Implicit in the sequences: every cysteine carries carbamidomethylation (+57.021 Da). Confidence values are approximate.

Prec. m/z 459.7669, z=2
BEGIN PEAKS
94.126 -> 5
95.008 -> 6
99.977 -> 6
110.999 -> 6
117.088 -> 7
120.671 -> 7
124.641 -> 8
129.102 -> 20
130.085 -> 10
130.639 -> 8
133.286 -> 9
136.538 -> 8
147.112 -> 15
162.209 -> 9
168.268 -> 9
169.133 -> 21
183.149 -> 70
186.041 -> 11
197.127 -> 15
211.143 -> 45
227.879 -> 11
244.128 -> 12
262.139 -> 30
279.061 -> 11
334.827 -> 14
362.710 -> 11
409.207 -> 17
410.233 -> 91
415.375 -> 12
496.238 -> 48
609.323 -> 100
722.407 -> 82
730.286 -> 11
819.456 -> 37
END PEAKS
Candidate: VPLLSFDK (99%)
PTMs: none
Calculated monoisotopic mass: 917.5222 Da
Precursor mass error: -3.2 ppm
Cleavages seen: 7 of 7
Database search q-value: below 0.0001
Protein: histidine kinase (Fjoh_3133, A5FF67)
Organism: Flavobacterium johnsoniae
Residues whose order the peaks leave open: none
Interpreted peaks:
609.323,y5
410.233,y7^2+
722.407,y6
183.149,internal PL-28
496.238,y4
211.143,internal PL
819.456,y7
262.139,y2
169.133,a2
129.102,y1-18
409.207,y3
197.127,b2
147.112,y1
244.128,y2-18
130.085,y1-17

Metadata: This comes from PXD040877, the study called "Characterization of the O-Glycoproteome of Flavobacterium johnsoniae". The sample was obtained from Flavobacterium johnsoniae UW101. Sample details: strain: UW101; extract: SDS-PAGE gel bands, trypsin digest. Peptides were produced with trypsin as the protease. Note that the instrument was Orbitrap Fusion Lumos.